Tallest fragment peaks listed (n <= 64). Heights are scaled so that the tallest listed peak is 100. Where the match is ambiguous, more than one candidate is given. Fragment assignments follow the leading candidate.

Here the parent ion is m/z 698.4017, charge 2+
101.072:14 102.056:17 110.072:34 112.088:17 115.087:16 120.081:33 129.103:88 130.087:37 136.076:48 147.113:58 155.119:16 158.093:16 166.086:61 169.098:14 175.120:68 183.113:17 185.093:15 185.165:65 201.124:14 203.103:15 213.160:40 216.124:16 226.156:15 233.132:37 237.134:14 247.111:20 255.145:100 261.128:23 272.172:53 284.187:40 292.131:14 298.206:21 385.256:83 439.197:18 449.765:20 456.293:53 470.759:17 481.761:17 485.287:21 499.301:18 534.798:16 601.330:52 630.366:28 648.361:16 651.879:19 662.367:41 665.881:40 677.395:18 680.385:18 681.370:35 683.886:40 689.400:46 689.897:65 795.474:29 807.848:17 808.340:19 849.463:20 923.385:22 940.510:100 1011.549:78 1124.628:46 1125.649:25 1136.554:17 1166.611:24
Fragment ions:
| m/z | ion |
|---|---|
| 175.120 | y1 |
| 272.172 | y2 |
| 385.256 | y3 |
| 601.330 | y5 |
| 940.510 | y8 |
| 470.759 | y8 2+ |
| 213.160 | b2 |
| 456.293 | b4 |
| 795.474 | b7 |
| 1011.549 | b9 |
| 1124.628 | b10 |
| 158.093 | y1-NH3 |
| 255.145 | y2-NH3 |
| 1166.611 | y10-NH3 |
| 185.165 | a2 |
| 689.400 | parent-H2O 2+ |
| 183.113 | LS-H2O internal |
| 201.124 | LS internal |
| 102.056 | immonium E |
| 112.088 | immonium R-NH3 |
| 689.897 | parent-H2O 2+ iso1 |
Potential peptides:
- VLSRPLESELPR (confidence 0.99)
Modified residues: none | Theoretical neutral mass: 1394.7882 Da | Precursor error: +0.5 ppm | Backbone bonds with an ion: 6 of 11 | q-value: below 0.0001 | From protein: Prohibitin (Phb1, D7FVV6) | Order not fixed by the main ion series: V1-L2, S3-R4, P5-E7, S8-E9

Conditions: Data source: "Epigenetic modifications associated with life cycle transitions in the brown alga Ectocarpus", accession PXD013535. In terms of species, the sample is from Ectocarpus siliculosus. Recorded for this sample: strain: Ec32; material: histones from isolated nuclei; extract: acid-extracted histones, SDS-PAGE gel band, protease digest. Proteolytic enzyme: trypsin. Spectra were acquired by HCD fragmentation; the instrument was Q Exactive HF-X.